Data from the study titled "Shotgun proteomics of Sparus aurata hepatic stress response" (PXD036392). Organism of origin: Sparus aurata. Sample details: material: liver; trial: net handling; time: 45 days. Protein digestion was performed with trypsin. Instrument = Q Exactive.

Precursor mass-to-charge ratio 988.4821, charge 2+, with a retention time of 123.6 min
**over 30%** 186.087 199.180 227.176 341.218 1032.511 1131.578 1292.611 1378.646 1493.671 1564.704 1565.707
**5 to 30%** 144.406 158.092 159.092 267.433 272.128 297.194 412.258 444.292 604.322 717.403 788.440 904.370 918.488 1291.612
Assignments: 158.092 [y1-NH3+]; 186.087 [int. NA]; 199.180 [a2+]; 227.176 [b2+]; 341.218 [b3+]; 412.258 [b4+]; 444.292 [y4+]; 604.322 [y5+]; 717.403 [y6+]; 788.440 [y7+]; 1032.511 [y9+]; 1131.578 [y10+]; 1291.612 [y11+]; 1292.611 [y11+ iso1]; 1378.646 [y12+]; 1493.671 [y13+]; 1564.704 [y14+]; 1565.707 [y14+ iso1]
Possible peptides:
  LINAADSC[Carbamidomethyl]VDEALC[Carbamidomethyl]GLVR, probability 0.99
Chemical formula: C81H138N24O29S2 | Calculated monoisotopic mass: 1974.9503 Da | Error: -0.3 ppm | Matched intensity: 84% | Backbone bonds with an ion: 12 of 17 | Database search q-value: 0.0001 | Organism: Sparus aurata